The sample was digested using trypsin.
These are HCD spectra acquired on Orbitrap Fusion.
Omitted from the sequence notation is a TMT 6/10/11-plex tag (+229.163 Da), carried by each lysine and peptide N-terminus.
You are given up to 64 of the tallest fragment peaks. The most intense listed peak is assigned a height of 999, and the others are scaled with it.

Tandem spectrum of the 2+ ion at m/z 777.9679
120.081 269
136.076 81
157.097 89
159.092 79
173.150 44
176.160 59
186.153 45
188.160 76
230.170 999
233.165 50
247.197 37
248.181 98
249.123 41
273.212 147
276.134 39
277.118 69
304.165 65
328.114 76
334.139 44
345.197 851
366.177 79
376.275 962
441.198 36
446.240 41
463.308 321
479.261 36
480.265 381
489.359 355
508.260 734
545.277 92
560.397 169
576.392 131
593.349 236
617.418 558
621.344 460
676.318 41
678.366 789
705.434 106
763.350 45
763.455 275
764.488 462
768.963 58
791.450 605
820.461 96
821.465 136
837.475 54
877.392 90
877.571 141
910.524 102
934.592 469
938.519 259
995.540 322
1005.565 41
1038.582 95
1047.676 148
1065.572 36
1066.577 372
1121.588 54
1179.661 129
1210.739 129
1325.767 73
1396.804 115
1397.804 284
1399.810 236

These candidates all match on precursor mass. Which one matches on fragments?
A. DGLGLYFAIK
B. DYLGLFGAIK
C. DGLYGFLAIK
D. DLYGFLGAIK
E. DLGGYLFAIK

Option B: DYLGLFGAIK. Ion types: b and y; matched: 8 for A, 18 for B, 10 for C, 14 for D and 8 for E.

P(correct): 99%
Fragment assignments:
230.170  intact tag
376.275  y1+
345.197  b1+
678.366  b4+
508.260  b2+
791.450  b5+
617.418  y4+
934.592  y7+
764.488  y5+
621.344  b3+
480.265  a2+
1066.577  b8+
489.359  y2+
995.540  b7+
763.455  a5+
120.081  immonium F
938.519  b6+
593.349  a3+
560.397  y3+
1047.676  y8+
877.571  y6+
1179.661  b9+
1210.739  y9+
910.524  a6+
1038.582  a8+
136.076  immonium Y
768.963  parent-H2O++
276.134  internal-FGA